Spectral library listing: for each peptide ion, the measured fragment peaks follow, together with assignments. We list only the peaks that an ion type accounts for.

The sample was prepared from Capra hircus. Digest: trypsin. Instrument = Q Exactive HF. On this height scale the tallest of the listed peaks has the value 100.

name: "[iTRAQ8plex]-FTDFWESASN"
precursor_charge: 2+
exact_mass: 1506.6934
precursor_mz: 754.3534
mass: [102.055, 131.081, 133.061, 159.076, 159.091, 199.071, 202.082, 203.066, 217.081, 220.093, 273.119, 291.131, 305.208, 306.157, 316.129, 334.155, 424.282, 452.276, 535.314, 553.323, 650.342, 668.351, 787.427, 797.409, 815.419, 973.504, 1001.496, 1130.538, 1199.571]
rel: [13.28, 9.84, 55.52, 14.72, 79.35, 6.63, 11.93, 33.45, 4.09, 36.65, 4.67, 2.74, 8.07, 2.34, 3.11, 2.68, 8.56, 35.21, 3.60, 6.51, 5.99, 100.00, 24.43, 2.88, 67.63, 11.91, 18.26, 8.12, 5.42]
ann: ["imm(E)", "internal-SA-CO", "y1+", "internal-SA", "imm(W)", "internal-TD-H2O", "y2-H2O+", "y2-NH3+", "internal-TD", "y2+", "y3-H2O+", "y3+", "whole tag", "internal-FW-CO", "internal-WE", "internal-FW", "a1+", "b1+", "b2-H2O+", "b2+", "b3-H2O+", "b3+", "a4+", "b4-H2O+", "b4+", "a5+", "b5+", "b6+", "b7-H2O+"]
Certainty: very high

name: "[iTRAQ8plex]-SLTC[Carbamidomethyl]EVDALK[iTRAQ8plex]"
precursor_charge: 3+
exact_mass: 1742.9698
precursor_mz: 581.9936
mass: [102.055, 133.043, 215.100, 262.086, 290.081, 305.209, 392.241, 451.314, 477.330, 487.315, 505.326, 564.399, 578.381, 588.363, 606.373, 635.438, 738.413, 748.394, 750.462, 766.403, 867.452, 895.447, 1109.544]
rel: [43.41, 35.91, 10.94, 14.64, 22.71, 18.19, 47.68, 100.00, 10.24, 16.54, 45.36, 33.57, 6.00, 35.84, 34.30, 17.88, 9.19, 5.18, 24.23, 23.36, 14.67, 59.77, 16.69]
ann: ["imm(E)", "imm(C(cam))", "internal-VD", "internal-TC[Carbamidomethyl]", "internal-C[Carbamidomethyl]E", "whole tag", "b1+", "y1+", "a2+", "b2-H2O+", "b2+", "y2+", "a3+", "b3-H2O+", "b3+", "y3+", "a4+", "b4-H2O+", "y4+", "b4+", "a5+", "b5+", "b7+"]
Certainty: very high

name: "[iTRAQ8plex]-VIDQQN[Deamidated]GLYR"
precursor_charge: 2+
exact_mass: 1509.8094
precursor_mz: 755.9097
mass: [101.071, 112.087, 136.076, 158.091, 175.119, 244.094, 286.140, 305.210, 321.155, 338.184, 376.283, 404.277, 491.261, 508.288, 517.361, 606.288, 623.315, 632.386, 751.374, 760.447, 862.410, 879.433, 888.503, 977.444, 994.455, 1003.535, 1060.543, 1107.541]
rel: [3.32, 3.56, 16.19, 6.06, 28.49, 2.83, 2.29, 11.40, 12.54, 3.96, 11.00, 41.14, 5.68, 100.00, 9.78, 6.38, 23.38, 15.17, 5.16, 4.51, 6.63, 26.51, 2.98, 2.04, 10.71, 4.44, 2.80, 18.24]
ann: ["imm(Q)", "imm(R-NH3)", "imm(Y)", "y1-NH3+", "y1+", "internal-DQ", "internal-N[Deamidated]GL", "whole tag", "y2-NH3+", "y2+", "a1+", "b1+", "y4-NH3+", "y4+", "b2+", "y5-NH3+", "y5+", "b3+", "y6+", "b4+", "y7-NH3+", "y7+", "b5+", "y8-NH3+", "y8+", "b6+", "b7+", "y9+"]
Certainty: very high

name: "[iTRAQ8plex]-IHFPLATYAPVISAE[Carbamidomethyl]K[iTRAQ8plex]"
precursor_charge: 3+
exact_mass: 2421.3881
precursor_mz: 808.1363
mass: [110.072, 136.076, 141.103, 169.097, 169.134, 183.149, 197.129, 211.144, 268.165, 278.180, 282.181, 285.136, 351.713, 390.297, 400.241, 418.294, 451.315, 456.783, 492.303, 527.357, 533.819, 542.826, 555.352, 624.358, 637.380, 659.883, 660.379, 674.423, 702.417, 708.419, 795.448, 908.534, 912.563, 983.603, 1007.598, 1066.631, 1084.637, 1104.657, 1175.708, 1318.755]
rel: [20.35, 55.37, 9.91, 9.79, 61.67, 13.49, 49.83, 13.83, 7.42, 29.79, 16.14, 10.20, 41.77, 8.98, 16.70, 71.09, 11.47, 39.94, 29.32, 20.80, 97.56, 22.84, 56.79, 9.03, 59.47, 13.01, 16.33, 29.30, 75.59, 32.64, 100.00, 53.96, 10.14, 10.14, 14.09, 15.49, 7.55, 79.93, 6.73, 8.94]
ann: ["imm(H)", "imm(Y)", "internal-AP-CO", "internal-AP", "internal-PV-CO", "internal-PL-CO", "internal-PV", "internal-PL", "internal-APV", "b2++", "internal-PLA", "internal-HF", "b3++", "a1+", "b4++", "b1+", "y1+", "b5++", "b6++", "a2+", "b7-H2O++", "b7++", "b2+", "b8++", "y2+", "b9++", "b9++ isotope", "a3+", "b3+", "y3+", "y4+", "y5+", "b5+", "b6+", "y6+", "b7-H2O+", "b7+", "y7+", "y8+", "b9+"]
Certainty: high